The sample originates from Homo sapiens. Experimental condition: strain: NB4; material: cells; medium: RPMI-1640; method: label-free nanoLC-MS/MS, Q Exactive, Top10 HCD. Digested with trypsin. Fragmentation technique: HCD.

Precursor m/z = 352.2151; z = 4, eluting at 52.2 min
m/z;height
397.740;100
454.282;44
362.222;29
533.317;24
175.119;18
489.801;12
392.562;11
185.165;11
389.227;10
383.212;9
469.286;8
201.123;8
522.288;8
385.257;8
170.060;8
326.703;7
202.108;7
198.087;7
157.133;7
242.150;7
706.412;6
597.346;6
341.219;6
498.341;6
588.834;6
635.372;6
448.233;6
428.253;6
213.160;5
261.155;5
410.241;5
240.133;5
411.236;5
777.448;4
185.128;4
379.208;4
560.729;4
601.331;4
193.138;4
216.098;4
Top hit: VLQSALAAIRHAR 99%
Modifications: none | Molecular formula: C61H108N22O16 | Calculated monoisotopic mass: 1404.8314 Da | Source protein: Interleukin enhancer-binding factor 2 (ILF2, Q12905) | Position in protein: 197-209 | Protein's organism: Homo sapiens | Measured neutral mass: 1404.831 Da
Ion assignments:
- y(7)++, 397.74
- y(8)++, 454.28
- y(6)++, 362.22
- y(10)++, 533.32
- y(1), 175.12
- y(9)++, 489.80
- a(2), 185.17
- y(7)-NH3++, 389.23
- y(3), 383.21
- precursor+++, 469.29
- y(4)-NH3, 522.29
- y(5)++, 326.70
- QS-H2O internal, 198.09
- AL-CO internal, 157.13
- LQ internal, 242.15
- y(6)-NH3, 706.41
- y(11)++, 597.35
- b(3), 341.22
- y(11)-NH3++, 588.83
- y(5)-NH3, 635.37
- b(4), 428.25
- b(2), 213.16
- b(4)-H2O, 410.24
- y(7)-NH3, 777.45
- AL internal, 185.13
- QS internal, 216.10